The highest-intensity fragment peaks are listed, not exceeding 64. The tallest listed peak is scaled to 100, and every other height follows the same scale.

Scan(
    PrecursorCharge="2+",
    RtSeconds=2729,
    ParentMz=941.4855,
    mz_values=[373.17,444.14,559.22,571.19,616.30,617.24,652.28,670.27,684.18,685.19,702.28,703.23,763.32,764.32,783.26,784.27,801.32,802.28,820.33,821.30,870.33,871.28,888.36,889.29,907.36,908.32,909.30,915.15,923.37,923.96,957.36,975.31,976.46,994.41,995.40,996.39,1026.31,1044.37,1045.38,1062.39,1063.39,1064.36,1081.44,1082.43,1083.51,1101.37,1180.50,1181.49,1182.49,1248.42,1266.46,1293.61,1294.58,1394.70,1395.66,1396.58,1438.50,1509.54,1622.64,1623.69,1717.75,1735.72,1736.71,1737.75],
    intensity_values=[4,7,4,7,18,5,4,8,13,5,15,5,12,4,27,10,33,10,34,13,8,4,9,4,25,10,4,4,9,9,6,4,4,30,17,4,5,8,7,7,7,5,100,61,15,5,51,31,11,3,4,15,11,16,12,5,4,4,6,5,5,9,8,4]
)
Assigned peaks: y3 +LIK = 373.17, y4 +A = 444.14, y5 +D = 559.22, y6 +G = 616.30, y7 +F = 763.32, y8 +G = 820.33, y9 +S = 907.36, y10 +S = 994.41, y11 +S = 1081.44, y12 +V = 1180.50, y13 +L = 1293.61, y14 +T = 1394.70, b7 = 702.28, b8 +V = 801.32, b9 +S = 888.36, b10 +S = 975.31, b11 +S = 1062.39, b13 +GF = 1266.46, b15 +GD = 1438.50, b16 +A = 1509.54, b17 +L = 1622.64, b18 +I = 1735.72, y10-H2O = 976.46, y11-H2O = 1063.39, b6-H2O = 571.19, b7-H2O = 684.18, b8-H2O = 783.26, b9-H2O = 870.33, b10-H2O = 957.36, b11-H2O = 1044.37, b12-H2O = 1101.37, b13-H2O = 1248.42, b18-H2O = 1717.75, y6 iso1 = 617.24, b7 iso1 = 703.23, y7 iso1 = 764.32, b8-H2O iso1 = 784.27, b8 iso1 = 802.28, y8 iso1 = 821.30, b9-H2O iso1 = 871.28, y9 iso1 = 908.32, y10 iso1 = 995.40, y11 iso1 = 1082.43, y12 iso1 = 1181.49, y13 iso1 = 1294.58, y14 iso1 = 1395.66, b17 iso1 = 1623.69, b18 iso1 = 1736.71
Call: LMDGATLVSSSGFGDALIK
Match probability: 0.99
Calculated mass: 1880.9554 Da
Intensity explained: 87%
Backbone bonds with an ion: 14 of 18
Measured neutral mass: 1880.956 Da
Order not shown by the fragments: L1-A5

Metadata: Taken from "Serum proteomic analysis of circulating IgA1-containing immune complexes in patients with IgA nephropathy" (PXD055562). Experimental condition: organism: Homo sapiens; material: blood serum; extract: polymeric IgA1 fraction. Peptides were generated by digestion with trypsin. Analysis was carried out on LTQ Orbitrap Velos. Fragment tolerance: 0.5 m/z.